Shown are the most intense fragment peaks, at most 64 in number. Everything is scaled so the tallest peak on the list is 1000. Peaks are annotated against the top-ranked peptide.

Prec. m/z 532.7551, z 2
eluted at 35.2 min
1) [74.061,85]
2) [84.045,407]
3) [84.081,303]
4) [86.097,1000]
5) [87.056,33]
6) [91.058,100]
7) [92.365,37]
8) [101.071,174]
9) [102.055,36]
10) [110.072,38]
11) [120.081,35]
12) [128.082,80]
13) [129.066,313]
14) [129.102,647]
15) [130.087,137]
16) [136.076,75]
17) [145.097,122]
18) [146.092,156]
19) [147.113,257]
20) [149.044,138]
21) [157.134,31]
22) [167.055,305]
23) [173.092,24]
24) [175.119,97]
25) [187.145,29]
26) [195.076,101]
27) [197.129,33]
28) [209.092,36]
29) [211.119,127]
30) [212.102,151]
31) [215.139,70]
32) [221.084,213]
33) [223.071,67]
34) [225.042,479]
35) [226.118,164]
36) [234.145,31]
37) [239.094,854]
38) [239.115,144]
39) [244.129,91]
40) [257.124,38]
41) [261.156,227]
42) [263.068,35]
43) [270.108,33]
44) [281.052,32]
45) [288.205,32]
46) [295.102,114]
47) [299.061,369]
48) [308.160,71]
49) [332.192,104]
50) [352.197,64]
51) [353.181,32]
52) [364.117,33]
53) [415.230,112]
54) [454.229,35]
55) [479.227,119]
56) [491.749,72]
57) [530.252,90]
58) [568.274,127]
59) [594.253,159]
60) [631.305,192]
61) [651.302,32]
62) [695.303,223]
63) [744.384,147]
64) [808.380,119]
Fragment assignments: 147.113 y1; 261.156 y2; 332.192 y3; 479.227 y4; 594.253 y5; 695.303 y6; 808.380 y7; 257.124 b2; 129.102 y1-H2O; 130.087 y1-NH3; 244.129 y2-NH3; 415.230 y4-CH4SO; 631.305 y6-CH4SO; 744.384 y7-CH4SO; 239.115 b2-H2O; 352.197 b3-H2O; 353.181 b3-NH3; 454.229 b4-NH3; 568.274 b5-H2O; 101.071 a1; 364.117 internal-TDM(+15.99); 74.061 imm(T); 84.045 imm(Q-NH3); 84.081 imm(K-NH3); 86.097 imm(L/I); 87.056 imm(N)
ID: QQLTDM(+15.99)ANK
ID confidence: very strong
Molecular formula: C42H73N13O17S; Matched intensity: 51%; Cleavages seen: 7 of 8; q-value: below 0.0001

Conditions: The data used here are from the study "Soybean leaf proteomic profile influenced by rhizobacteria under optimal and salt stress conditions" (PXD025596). Species of origin: Glycine max. The sample: material: leaf; setting: growth chamber, vermiculite; time: 28 days after planting. The digestion used trypsin. Instrument used: Q Exactive HF.